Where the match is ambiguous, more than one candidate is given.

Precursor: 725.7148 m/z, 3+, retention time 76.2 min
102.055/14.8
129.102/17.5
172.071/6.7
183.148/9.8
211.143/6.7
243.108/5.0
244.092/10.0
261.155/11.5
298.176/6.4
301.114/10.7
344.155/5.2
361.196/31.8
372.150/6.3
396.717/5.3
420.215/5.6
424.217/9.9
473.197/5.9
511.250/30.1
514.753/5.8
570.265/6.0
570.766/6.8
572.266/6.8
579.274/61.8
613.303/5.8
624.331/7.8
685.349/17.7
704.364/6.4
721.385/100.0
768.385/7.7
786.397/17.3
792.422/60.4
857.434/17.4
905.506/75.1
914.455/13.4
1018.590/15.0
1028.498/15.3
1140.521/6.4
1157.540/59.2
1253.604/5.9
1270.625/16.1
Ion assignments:
- y2, 261.155
- y3, 424.217
- y4, 511.250
- y5, 624.331
- y6, 721.385
- y6^2+, 361.196
- y7, 792.422
- y7^2+, 396.717
- y8, 905.506
- y9, 1018.590
- b5, 572.266
- b6, 685.349
- b7, 786.397
- b8, 857.434
- b9, 914.455
- b10, 1028.498
- b10^2+, 514.753
- b11, 1157.540
- b11^2+, 579.274
- b12, 1270.625
- y1-18, 129.102
- y6-17, 704.364
- b7-18, 768.385
- b8-18^2+, 420.215
- b11-17, 1140.521
- b11-18^2+, 570.265
- b11-17^2+, 570.766
- b12-17, 1253.604
- internal GN, 172.071
- internal PI-28, 183.148
- internal PI, 211.143
- internal AGN, 243.108
- internal NE, 244.092
- internal PIS, 298.176
- internal GNE, 301.114
- internal TAGN, 344.155
- internal AGNE, 372.150
- immonium E, 102.055
Suggested sequence: KADEQLTAGNEILAPISYNK (99%)
Mods: none; Theoretical neutral mass: 2174.1219 Da; Explained intensity: 98%; Bonds covered: 14 of 19; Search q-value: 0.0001; Species: Marchantia polymorpha; Neutral mass: 2174.123 Da

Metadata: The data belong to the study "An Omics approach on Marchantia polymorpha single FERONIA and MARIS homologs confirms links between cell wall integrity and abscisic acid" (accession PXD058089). Sampled organism(s): Marchantia polymorpha. Sample conditions: run type: fraction series; material: thallus with rhizoids; pooled conditions: Tak-1, Tak-2, Mpfer-1, Mpmri-1; extract: strong cation exchange fractionation; fraction: SCX fraction 6. Proteolysis was carried out with trypsin. Fragmentation: HCD; instrument: Q Exactive Plus.